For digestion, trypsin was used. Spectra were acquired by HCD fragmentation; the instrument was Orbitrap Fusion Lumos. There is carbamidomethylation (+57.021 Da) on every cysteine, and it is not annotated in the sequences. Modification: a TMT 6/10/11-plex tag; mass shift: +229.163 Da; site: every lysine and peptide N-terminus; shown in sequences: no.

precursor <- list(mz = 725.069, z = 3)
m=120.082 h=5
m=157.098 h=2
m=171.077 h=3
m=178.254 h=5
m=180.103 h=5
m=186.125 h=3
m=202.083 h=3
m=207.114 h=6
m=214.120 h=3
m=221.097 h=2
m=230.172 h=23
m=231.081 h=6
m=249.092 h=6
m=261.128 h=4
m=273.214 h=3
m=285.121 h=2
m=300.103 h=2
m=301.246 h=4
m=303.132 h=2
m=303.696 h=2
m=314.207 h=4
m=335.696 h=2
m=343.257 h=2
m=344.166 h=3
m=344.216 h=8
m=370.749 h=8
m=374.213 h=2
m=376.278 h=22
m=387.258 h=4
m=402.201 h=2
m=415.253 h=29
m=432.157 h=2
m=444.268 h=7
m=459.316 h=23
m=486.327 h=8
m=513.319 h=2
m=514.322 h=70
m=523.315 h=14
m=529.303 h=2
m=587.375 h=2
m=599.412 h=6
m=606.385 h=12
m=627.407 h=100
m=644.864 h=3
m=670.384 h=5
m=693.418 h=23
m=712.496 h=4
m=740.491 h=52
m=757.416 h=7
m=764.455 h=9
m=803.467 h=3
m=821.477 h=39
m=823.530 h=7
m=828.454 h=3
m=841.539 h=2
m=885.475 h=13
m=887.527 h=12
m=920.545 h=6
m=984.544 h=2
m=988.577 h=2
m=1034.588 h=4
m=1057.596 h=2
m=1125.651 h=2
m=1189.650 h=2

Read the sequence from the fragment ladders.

Precursor m/z 725.069, charge 3+, neutral mass 2172.185 Da.

For the y series, read from the C-terminus and start from water plus a proton (19.018):
y1 376.278: +357.260 = K(+229.16)
y2 523.315: +147.037 = M(+15.99)
y3 670.384: +147.069 = F
y4 757.416: +87.032 = S
y5 828.454: +71.038 = A
y6 885.475: +57.021 = G
y7 984.544: +99.069 = V
End of the y ladder to MH+: 1188.65 = an unresolved gap

b series, N-terminal end first, starting from the mass of a proton (1.007):
b1 344.216: +343.209 = N with the terminal +229.16
b2 415.253: +71.037 = A
b3 514.322: +99.069 = V
b4 627.407: +113.085 = L/I
b5 740.491: +113.084 = L/I
b6 887.527: +147.036 = M(+15.99)
b7 988.577: +101.050 = T
b9 1189.650: +201.073 = a gap that fits N + S (order open)

So far the sequence reads NAVLLM(ox)T[201.073 Da]VGASFM(ox)K, with masses in place of the unread parts. Any L could be I.

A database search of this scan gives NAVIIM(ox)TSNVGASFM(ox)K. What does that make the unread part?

- SN: calculated 201.075, observed 201.073
Whole peptide: calculated 2172.169 Da, measured 2172.185.

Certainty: firm
Assignments: [(120.082, "immonium F"), (157.098, "int. VG"), (186.125, "int. NV-CO"), (202.083, "int. SN"), (214.120, "int. NV"), (221.097, "int. M(ox)T-CO"), (230.172, "cleaved tag"), (231.081, "int. M(ox)T-H2O"), (249.092, "int. M(ox)T"), (261.128, "int. IM(ox)"), (285.121, "int. TSN-H2O"), (303.132, "int. TSN"), (303.696, "y3-CH4SO^2"), (335.696, "y3^2"), (344.216, "b1"), (374.213, "int. IIM(ox)"), (376.278, "y1"), (387.258, "a2"), (402.201, "int. TSNV"), (415.253, "b2"), (459.316, "y2-CH4SO"), (486.327, "a3"), (514.322, "b3"), (523.315, "y2"), (599.412, "a4"), (606.385, "y3-CH4SO"), (627.407, "b4"), (670.384, "y3"), (693.418, "y4-CH4SO"), (712.496, "a5"), (740.491, "b5"), (757.416, "y4"), (764.455, "y5-CH4SO"), (821.477, "y6-CH4SO"), (823.530, "b6-CH4SO"), (828.454, "y5"), (885.475, "y6"), (887.527, "b6"), (920.545, "y7-CH4SO"), (984.544, "y7"), (988.577, "b7"), (1034.588, "y8-CH4SO"), (1057.596, "b8-H2O"), (1125.651, "b9-CH4SO"), (1189.650, "b9")]